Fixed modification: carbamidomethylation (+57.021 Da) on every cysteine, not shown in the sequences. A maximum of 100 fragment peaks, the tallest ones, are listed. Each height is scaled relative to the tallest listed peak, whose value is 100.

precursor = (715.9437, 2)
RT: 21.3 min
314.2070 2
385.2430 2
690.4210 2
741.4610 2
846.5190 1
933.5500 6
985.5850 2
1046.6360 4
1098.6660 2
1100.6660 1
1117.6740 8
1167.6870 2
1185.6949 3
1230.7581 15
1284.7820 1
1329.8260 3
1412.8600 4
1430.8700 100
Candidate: TVLAISRPFISVK
Reliability: secure, 99%
Chemical formula: C67H115N17O17 | Calculated monoisotopic mass: 1429.8657 Da | Precursor error: +5.0 ppm | Matched intensity: 96% | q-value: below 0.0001 | Protein match: Caytaxin (Atcay, Q8BHE3) | Position in protein: 279-291 | Organism: Mus musculus | Stretches of unproven order: P8-F9, V12-K13
Peaks accounted for: b3 (314.2070) | b4 (385.2430) | y6 (690.4210) | b7 (741.4610) | y7 (846.5190) | y8 (933.5500) | b9 (985.5850) | y9 (1046.6360) | b10 (1098.6660) | y10 (1117.6740) | b11-H2O (1167.6870) | b11 (1185.6949) | y11 (1230.7581) | y12 (1329.8260) | prec (1430.8700)

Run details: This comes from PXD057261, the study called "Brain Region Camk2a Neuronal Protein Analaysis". The sample comes from Mus musculus. Camk2a+ excitatory neurons in mice were labelled in vivo with a cell-type-specific BONCAT tool (mutant PheRS expressed under Camk2a-Cre), brain regions were dissected, and labelled nascent proteins were enriched and analysed by LC-MS. These runs compare cortex from a BONCAT transgenic mouse with a wild-type background control to identify labelled neuronal proteins. Brain tissue sonicated in urea/SDS lysis buffer, lipid and nucleic acid removal, pre-clearing, enrichment of azide-labelled proteins on DBCO agarose beads, digestion, desalting; nanoElute C18 25 cm, 32 min gradient, timsTOF Pro DDA-PASEF. Experimental condition: extract: BONCAT-labelled protein enrichment (DBCO beads). Proteolytic enzyme: trypsin. The instrument used was timsTOF Pro.